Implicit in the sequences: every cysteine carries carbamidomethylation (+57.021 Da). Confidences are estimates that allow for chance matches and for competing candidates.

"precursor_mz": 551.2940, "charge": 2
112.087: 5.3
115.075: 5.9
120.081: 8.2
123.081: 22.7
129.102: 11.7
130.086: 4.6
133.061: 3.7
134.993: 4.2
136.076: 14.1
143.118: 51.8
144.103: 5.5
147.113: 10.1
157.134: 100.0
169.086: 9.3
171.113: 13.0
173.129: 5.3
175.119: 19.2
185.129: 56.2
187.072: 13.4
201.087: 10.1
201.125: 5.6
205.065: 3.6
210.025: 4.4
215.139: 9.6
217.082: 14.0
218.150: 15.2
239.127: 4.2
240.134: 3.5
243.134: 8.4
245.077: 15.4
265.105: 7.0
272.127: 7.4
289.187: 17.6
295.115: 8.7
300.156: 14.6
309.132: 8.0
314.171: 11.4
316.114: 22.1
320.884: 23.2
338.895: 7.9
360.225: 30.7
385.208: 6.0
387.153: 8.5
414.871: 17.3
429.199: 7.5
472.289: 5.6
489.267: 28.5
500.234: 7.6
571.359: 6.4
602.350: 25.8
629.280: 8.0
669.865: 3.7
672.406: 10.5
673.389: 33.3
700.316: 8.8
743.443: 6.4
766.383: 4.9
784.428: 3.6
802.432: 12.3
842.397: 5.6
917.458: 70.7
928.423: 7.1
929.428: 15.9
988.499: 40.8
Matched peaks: 147.113 -> y1; 218.150 -> y2; 289.187 -> y3; 360.225 -> y4; 489.267 -> y5; 602.350 -> y6; 673.389 -> y7; 802.432 -> y8; 917.458 -> y9; 988.499 -> y10; 185.129 -> b2; 300.156 -> b3; 429.199 -> b4; 500.234 -> b5; 129.102 -> y1-H2O; 130.086 -> y1-NH3; 201.125 -> y2-NH3; 784.428 -> y8-H2O; 157.134 -> a2; 187.072 -> int. AD; 201.087 -> int. EA; 215.139 -> int. LE-CO; 217.082 -> int. DE-CO; 243.134 -> int. LE; 245.077 -> int. DE; 272.127 -> int. EAA; 314.171 -> int. EAL; 316.114 -> int. ADE; 385.208 -> int. ALEA; 387.153 -> int. ADEA
Peptide call: IADEALEAAAK [high]
Elemental formula: C47H80N12O18
Error: +1.9 ppm
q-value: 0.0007
Precursor neutral mass: 1100.573 Da
Order taken from the database: none

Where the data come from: The sample material stems from Synechococcus elongatus PCC 7942 = FACHB-805. Recorded for this sample: strain: PCC 7942; material: cells; genotype: sucrose export strain (CscB-SPS); extract: streptavidin-enriched biotinylated proteins; comparison: ManS-APEX2 bait versus parent strain without fusion. Cleaved with trypsin. Mass spectrometer used: Q Exactive. Peaks come from MaxQuant's processed lists, in which most multiply charged fragments are given as 1+.